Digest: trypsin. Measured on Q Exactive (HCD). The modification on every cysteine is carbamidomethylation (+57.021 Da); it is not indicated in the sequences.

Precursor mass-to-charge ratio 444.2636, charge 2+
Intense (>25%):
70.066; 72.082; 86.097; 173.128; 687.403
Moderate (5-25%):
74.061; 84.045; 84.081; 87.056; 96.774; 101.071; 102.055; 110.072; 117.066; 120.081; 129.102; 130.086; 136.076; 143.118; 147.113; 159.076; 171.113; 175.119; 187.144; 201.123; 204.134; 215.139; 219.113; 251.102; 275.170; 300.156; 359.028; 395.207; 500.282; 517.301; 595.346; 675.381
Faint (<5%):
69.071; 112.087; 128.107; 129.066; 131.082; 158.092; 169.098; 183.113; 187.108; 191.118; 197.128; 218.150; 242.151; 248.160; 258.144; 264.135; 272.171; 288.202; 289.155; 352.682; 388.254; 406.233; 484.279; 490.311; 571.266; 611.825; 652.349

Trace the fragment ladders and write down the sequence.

The precursor, m/z 444.2636 with charge state 2+, has neutral mass 886.513 Da.

Reading from the C-terminal end, the y series starts at water plus a proton (19.018):
y1 147.113: +128.095 = K
y2 204.134: +57.021 = G
y3 275.170: +71.036 = A
y4 388.254: +113.084 = L/I
y5 517.301: +129.047 = E
y7 687.403: +170.102 = a gap (could be A + V, or G + L/I, in either order)
Delta (MH+ - last y): 200.12 = a gap (could be L/I + S, or T + V, in either order)

b ladder, starting at 1.007 for a proton, read from the N-terminus:
b2 201.123: +200.116 = a gap (could be L/I + S, or T + V, in either order)
b3 258.144: +57.021 = G

Given the precursor mass, the b ion at 258.144 and the y ion at 517.301 break bonds that are 113.08 apart: L/I

Combined: (200.116 Da)GLELAGK. These steps give only the mass of each gap. Leu and Ile weigh the same, so both are written L.

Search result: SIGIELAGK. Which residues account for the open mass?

200.116 = SI (calculated 200.116)
The peptide's calculated mass is 886.512 Da.

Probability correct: 0.99
Interpreted peaks: 84.045 [immonium E-H2O], 84.081 [immonium K-NH3], 86.097 [immonium L/I], 101.071 [int AG-CO], 102.055 [immonium E], 129.066 [int AG], 129.102 [y1-H2O], 130.086 [y1-NH3], 143.118 [int IG-CO], 147.113 [y1], 171.113 [int IG], 173.128 [a2], 183.113 [b2-H2O], 187.108 [y2-NH3], 201.123 [b2], 204.134 [y2], 242.151 [int LAG], 258.144 [b3], 275.170 [y3], 300.156 [int GIE], 388.254 [y4], 517.301 [y5], 595.346 [b6-H2O], 687.403 [y7]